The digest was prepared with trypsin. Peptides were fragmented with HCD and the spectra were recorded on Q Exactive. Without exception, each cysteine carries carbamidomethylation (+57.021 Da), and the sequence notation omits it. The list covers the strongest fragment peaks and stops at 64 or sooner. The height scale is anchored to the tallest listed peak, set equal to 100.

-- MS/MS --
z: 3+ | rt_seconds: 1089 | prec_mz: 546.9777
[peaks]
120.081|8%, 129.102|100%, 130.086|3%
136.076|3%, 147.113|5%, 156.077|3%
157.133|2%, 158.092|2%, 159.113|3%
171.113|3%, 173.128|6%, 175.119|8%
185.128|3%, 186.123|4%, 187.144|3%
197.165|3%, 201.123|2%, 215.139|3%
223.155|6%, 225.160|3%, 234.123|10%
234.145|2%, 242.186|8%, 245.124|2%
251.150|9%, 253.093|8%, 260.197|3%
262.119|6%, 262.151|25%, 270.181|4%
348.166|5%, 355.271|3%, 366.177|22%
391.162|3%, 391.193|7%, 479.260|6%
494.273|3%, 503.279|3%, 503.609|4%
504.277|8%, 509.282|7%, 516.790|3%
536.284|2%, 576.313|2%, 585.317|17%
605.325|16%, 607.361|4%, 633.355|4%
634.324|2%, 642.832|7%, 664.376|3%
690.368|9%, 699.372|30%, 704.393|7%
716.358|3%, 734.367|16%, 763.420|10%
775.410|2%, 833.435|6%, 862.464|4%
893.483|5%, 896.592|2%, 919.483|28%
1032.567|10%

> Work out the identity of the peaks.
y1 (175.119) | y2 (262.151) | y3 (391.193) | y4 (504.277) | y5 (605.325) | y6 (734.367) | y7 (862.464) | y8 (919.483) | y9 (1032.567) | y9++ (516.790) | y10++ (585.317) | y11++ (642.832) | y12++ (699.372) | y13++ (763.420) | y13+++ (509.282) | b2 (242.186) | b3 (355.271) | b5 (607.361) | y1-NH3 (158.092) | y2-NH3 (245.124) | y6-H2O (716.358) | y10-H2O++ (576.313) | y12-H2O++ (690.368) | b2-NH3 (225.160) | int. LG (171.113) | int. GK (186.123) | int. TL-CO (187.144) | int. TL (215.139) | int. HL-CO (223.155) | int. HL (251.150) | int. DH (253.093) | int. LDH (366.177) | int. LDHL (479.260) | int. KLDH (494.273)

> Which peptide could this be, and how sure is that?
LKLDHLGKETLESR
Match probability: 0.99
Looks chimeric with: NFEAGTAGISK, charge 2, m/z 547.78; its peaks: y1 (147.113) | y2 (234.145) | b2 (262.119) | b3 (391.162) | y7 (633.355) | y8 (704.393) | y9 (833.435)